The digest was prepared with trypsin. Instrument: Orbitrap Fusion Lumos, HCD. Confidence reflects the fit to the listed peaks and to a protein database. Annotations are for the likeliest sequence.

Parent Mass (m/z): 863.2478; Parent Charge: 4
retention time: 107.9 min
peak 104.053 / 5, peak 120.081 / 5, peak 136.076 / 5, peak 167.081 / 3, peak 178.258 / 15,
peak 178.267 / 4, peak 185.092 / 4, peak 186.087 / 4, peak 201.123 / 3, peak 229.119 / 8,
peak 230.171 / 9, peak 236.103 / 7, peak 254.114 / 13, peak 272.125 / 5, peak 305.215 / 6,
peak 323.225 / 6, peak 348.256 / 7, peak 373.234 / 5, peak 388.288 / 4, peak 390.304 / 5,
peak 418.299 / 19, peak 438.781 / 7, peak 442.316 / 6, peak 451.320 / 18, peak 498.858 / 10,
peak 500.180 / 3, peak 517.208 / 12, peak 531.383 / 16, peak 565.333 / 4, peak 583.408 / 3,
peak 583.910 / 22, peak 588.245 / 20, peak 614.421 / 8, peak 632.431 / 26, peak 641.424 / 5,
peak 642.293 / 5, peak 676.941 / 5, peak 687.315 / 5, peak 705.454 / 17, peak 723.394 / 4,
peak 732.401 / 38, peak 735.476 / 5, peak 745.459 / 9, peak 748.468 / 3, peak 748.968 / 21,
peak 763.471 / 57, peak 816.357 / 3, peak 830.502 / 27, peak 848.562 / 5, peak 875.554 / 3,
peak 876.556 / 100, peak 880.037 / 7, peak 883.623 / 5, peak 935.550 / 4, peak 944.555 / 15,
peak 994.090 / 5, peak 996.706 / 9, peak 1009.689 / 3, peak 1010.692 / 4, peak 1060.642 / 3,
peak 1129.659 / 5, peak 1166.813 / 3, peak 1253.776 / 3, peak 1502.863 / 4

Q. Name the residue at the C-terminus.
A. Lysine (K)

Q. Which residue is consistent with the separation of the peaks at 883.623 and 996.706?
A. The difference is 113.083, which corresponds to leucine or isoleucine (L/I), residue mass 113.084.

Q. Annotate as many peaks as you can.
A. 451.32: y1; 883.62: y2; 442.32: y2(2+); 996.71: y3; 498.86: y3(2+); 1166.81: y5; 583.91: y5(2+); 641.42: y6(2+); 676.94: y7(2+); 705.45: y8(2+); 748.97: y9(2+); 830.50: y10(2+); 880.04: y11(2+); 944.56: y12(2+); 994.09: y13(2+); 418.30: b1; 531.38: b2; 632.43: b3; 763.47: b4; 876.56: b5; 1060.64: b7; 935.55: y12-H2O(2+); 614.42: b3-H2O; 745.46: b4-H2O; 1129.66: b8-H2O; 390.30: a1; 735.48: a4; 848.56: a5; 167.08: int PS-H2O; 185.09: int PS; 186.09: int NA; 201.12: int VE-CO; 229.12: int VE; 254.11: int PSS-H2O; 272.13: int PSS; 517.21: int PSSMN; 588.25: int PSSMNA; 104.05: Imm-M; 136.08: Imm-Y; 305.22: intact tag

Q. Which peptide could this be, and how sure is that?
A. [TMTpro]-IITMLPSSMNAVEVYSGAN[Deamidated]GILK[TMTpro]K[TMTpro] - near certain

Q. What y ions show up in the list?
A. y1, y2, y3, y5, y6, y7, y8, y9, y10, y11, y12 and y13.

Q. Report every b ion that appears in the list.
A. b1, b2, b3, b4, b5 and b7.

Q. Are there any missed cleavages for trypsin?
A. The missed-cleavage count is 1, with no cut after K23.

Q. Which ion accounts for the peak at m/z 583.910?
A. The signal at m/z 583.910 is annotated y5(2+): the last 5 residues (GILKK), charge 2+.